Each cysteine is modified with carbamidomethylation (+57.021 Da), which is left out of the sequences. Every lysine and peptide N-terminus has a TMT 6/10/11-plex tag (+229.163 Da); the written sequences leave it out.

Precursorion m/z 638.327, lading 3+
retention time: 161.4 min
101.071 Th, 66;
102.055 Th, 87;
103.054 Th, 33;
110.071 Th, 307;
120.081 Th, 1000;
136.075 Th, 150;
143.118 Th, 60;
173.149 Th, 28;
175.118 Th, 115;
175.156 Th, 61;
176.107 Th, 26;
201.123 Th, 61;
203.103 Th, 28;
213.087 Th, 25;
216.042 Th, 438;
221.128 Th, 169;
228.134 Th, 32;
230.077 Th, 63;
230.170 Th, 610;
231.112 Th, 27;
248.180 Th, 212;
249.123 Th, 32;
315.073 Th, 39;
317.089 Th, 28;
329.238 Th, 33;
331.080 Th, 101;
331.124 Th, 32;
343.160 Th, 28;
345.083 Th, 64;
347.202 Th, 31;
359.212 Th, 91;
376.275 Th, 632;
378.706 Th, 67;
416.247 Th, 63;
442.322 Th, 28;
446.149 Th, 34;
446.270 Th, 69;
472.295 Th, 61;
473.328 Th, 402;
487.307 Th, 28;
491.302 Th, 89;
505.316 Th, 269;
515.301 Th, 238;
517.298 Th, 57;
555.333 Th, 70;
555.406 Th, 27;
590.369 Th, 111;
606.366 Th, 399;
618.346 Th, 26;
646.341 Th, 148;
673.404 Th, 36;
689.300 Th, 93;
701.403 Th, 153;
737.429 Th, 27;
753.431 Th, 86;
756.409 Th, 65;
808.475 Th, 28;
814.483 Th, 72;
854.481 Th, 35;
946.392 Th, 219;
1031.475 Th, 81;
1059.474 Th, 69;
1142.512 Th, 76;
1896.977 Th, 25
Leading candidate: WTEY(+79.97)GLTFTEK [very high]
Molecular formula: C81[13C]8H132N15[15N]2O27P
Matched intensity: 59%
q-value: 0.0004
Source protein: Non-selective voltage-gated ion channel VDAC1 (Vdac1, Q60932)
Organism: Mus musculus
Stretches of unproven order: Y4-G5
Peak labels: imm E 102.055, imm F 120.081, imm Y 136.075, imm Y(ph) 216.042, int TF-28 221.128, whole tag 230.170, int TF-18 231.112, int TF 249.123, y1 376.275, b1 416.247, y2-18 487.307, y2 505.316, b2 517.298, y3 606.366, a3 618.346, b3 646.341, y4 753.431, y5 854.481, b5 946.392, a6 1031.475, b6 1059.474, b7-18 1142.512

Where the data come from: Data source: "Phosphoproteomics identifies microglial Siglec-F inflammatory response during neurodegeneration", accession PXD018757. organism=Mus musculus. Conditions of this sample: method: TMT labelled, phosphopeptide enrichment, LC-MS/MS; extract: phosphotyrosine enrichment. Proteins were proteolysed with trypsin. Ion dissociation was performed by HCD.